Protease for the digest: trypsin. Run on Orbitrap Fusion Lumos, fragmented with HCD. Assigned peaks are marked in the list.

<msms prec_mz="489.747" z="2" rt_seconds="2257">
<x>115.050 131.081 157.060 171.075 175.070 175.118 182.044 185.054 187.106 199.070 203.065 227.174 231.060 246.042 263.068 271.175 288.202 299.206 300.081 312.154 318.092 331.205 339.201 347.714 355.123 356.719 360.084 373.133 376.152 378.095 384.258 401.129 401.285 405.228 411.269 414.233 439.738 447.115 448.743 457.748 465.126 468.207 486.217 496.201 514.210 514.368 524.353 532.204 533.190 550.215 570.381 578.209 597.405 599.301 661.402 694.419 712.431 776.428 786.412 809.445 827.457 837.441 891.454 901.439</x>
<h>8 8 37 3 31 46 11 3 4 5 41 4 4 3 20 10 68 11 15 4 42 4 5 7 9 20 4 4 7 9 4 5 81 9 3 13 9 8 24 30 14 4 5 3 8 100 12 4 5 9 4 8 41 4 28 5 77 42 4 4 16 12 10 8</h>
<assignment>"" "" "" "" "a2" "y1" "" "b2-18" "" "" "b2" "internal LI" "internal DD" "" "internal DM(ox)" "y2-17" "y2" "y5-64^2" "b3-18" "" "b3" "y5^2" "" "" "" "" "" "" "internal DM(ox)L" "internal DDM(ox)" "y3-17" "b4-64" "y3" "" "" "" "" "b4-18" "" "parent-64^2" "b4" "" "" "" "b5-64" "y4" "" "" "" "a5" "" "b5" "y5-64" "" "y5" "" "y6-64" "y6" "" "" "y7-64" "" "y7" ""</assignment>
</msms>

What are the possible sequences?
SDDM(ox)LIIR [0.99]